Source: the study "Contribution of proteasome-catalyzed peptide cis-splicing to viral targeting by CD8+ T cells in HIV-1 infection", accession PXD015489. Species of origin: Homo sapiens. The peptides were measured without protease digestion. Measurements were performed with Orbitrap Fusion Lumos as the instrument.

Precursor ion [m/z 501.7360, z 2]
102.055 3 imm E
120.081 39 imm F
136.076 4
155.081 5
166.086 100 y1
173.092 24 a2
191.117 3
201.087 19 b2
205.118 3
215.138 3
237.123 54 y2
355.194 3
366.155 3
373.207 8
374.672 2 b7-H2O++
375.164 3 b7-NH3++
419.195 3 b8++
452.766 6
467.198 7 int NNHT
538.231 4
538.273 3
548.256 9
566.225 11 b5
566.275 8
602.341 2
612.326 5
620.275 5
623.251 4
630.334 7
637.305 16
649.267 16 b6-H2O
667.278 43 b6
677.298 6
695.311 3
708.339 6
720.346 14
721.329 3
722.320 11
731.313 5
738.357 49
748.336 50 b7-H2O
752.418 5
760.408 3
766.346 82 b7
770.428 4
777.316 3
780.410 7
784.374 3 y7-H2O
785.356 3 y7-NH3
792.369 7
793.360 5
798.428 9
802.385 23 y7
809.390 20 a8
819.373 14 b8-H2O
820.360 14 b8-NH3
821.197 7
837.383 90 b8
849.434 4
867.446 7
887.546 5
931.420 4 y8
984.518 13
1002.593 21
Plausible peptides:
* AENNHTVAF, probability 99%
Modifications: none | Elemental formula: C43H63N13O15 | Intensity explained: 68% | Bonds covered: 6 of 8 | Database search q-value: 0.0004 | From protein: Plexin-B2 (PLXNB2, O15031) | Taxon: Homo sapiens | Observed mass: 1001.457 Da | Order not fixed by the main ion series: N3-H5